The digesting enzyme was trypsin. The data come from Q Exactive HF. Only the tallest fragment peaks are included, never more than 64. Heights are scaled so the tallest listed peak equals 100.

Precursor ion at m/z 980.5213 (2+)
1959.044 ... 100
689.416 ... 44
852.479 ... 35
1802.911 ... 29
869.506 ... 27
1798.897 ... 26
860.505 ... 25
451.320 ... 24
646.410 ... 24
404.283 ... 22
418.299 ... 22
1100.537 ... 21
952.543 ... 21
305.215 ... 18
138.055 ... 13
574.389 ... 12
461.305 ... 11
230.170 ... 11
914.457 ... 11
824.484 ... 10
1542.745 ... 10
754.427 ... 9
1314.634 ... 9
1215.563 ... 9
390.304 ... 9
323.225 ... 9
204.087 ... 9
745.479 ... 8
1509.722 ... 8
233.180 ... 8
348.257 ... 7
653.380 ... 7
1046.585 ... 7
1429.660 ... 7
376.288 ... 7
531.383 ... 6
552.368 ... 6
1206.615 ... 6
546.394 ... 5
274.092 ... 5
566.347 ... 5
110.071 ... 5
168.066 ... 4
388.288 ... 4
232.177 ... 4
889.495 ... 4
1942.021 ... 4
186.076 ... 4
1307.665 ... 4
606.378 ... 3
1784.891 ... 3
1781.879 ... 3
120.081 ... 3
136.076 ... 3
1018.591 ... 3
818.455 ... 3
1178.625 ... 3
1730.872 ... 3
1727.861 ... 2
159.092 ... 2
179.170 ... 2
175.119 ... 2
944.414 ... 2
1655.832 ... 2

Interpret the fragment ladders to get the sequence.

Neutral precursor mass: 1959.028 Da, from m/z 980.5213 at charge 2+.

The y ladder begins at 19.018 (water plus a proton) and is read from the C-terminus:
y1 451.320: +432.302 = K(+304.21)
y2 566.347: +115.027 = D
y3 653.380: +87.033 = S
y4 754.427: +101.047 = T
y5 914.457: +160.030 = C(+57.02)
y6 1100.537: +186.080 = W
y7 1215.563: +115.026 = D
y8 1314.634: +99.071 = V
y9 1429.660: +115.026 = D
y10 1542.745: +113.085 = L/I
Spacing between the final y ion and MH+: 417.29 = L/I with the terminal +304.21

b series from the N-terminal end, starting value H+ (1.007):
b1 418.299: +417.292 = L/I with the terminal +304.21
b2 531.383: +113.084 = L/I
b3 646.410: +115.027 = D
b4 745.479: +99.069 = V
b5 860.505: +115.026 = D
b6 1046.585: +186.080 = W
b7 1206.615: +160.030 = C(+57.02)
b8 1307.665: +101.050 = T
b10 1509.722: +202.057 = a gap that could be D + S
End of the b ladder to MH+ - H2O: 432.30 = K(+304.21)

The peptide assignment is (+304.21)-ILDVDWC(+57.02)TSDK(+304.21), for which the calculated mass is 1959.027 Da. The ladders do not distinguish L from I.

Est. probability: 99%
Assignments: [(159.09, "immonium W"), (305.22, "whole tag"), (390.30, "a1"), (418.30, "b1"), (451.32, "y1"), (531.38, "b2"), (566.35, "y2"), (646.41, "b3"), (653.38, "y3"), (745.48, "b4"), (754.43, "y4"), (860.51, "b5"), (914.46, "y5"), (1018.59, "a6"), (1046.59, "b6"), (1100.54, "y6"), (1178.63, "a7"), (1206.62, "b7"), (1215.56, "y7"), (1307.67, "b8"), (1314.63, "y8"), (1429.66, "y9"), (1509.72, "b10"), (1542.75, "y10")]